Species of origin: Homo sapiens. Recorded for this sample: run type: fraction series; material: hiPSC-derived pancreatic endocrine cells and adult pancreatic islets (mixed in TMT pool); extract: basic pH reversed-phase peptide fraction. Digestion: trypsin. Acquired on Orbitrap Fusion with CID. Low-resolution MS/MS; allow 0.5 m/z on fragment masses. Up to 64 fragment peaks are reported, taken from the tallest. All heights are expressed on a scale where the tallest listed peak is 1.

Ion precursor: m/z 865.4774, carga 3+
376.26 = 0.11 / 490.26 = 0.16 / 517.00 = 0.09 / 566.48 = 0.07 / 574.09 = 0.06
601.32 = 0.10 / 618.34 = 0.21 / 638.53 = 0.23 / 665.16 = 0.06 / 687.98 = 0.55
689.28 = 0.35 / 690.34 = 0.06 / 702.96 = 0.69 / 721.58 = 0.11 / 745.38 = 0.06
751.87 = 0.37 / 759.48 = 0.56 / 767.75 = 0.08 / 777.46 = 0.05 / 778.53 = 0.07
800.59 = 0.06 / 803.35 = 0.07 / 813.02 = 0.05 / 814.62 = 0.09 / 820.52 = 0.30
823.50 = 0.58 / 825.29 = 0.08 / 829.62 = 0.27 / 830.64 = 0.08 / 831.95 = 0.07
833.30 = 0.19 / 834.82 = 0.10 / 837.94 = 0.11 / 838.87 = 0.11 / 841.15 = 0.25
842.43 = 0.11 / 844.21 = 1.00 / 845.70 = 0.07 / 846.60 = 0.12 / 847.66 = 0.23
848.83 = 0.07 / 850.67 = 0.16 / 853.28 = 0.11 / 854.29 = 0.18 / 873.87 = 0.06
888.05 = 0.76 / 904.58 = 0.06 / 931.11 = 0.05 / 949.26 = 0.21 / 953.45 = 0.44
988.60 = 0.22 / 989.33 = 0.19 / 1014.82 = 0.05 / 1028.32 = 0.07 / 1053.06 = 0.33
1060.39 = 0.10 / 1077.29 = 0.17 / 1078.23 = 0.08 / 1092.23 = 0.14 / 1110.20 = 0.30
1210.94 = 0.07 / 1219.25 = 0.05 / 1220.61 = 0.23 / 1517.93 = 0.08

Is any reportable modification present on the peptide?
Yes, the peptide carries a TMT 6/10/11-plex tag on the N-terminus, a TMT 6/10/11-plex tag on K1 and a TMT 6/10/11-plex tag on K16.

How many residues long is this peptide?
16 residues in total.

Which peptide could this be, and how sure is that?
  [+229.1629]-K[+229.1629]VFAQNEEIQEMAQNK[+229.1629] (99%)

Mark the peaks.
376.26 -> y1, 490.26 -> y2, 517.00 -> b5^2+, 601.32 -> y3-NH3, 618.34 -> y3, 638.53 -> b7^2+, 689.28 -> y4, 690.34 -> y4 13C, 702.96 -> b8^2+, 759.48 -> b9^2+, 803.35 -> y5-NH3, 820.52 -> y5, 823.50 -> b10^2+, 833.30 -> b3, 845.70 -> y12^2+, 888.05 -> b11^2+, 904.58 -> b4, 949.26 -> y6, 953.45 -> b12^2+, 989.33 -> b13^2+, 1053.06 -> b14^2+, 1060.39 -> y7-NH3, 1077.29 -> y7, 1078.23 -> y7 13C, 1110.20 -> b15^2+, 1517.93 -> b9

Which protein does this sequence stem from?
Anterior gradient protein 3 (AGR3, Q8TD06), residues 79 to 94.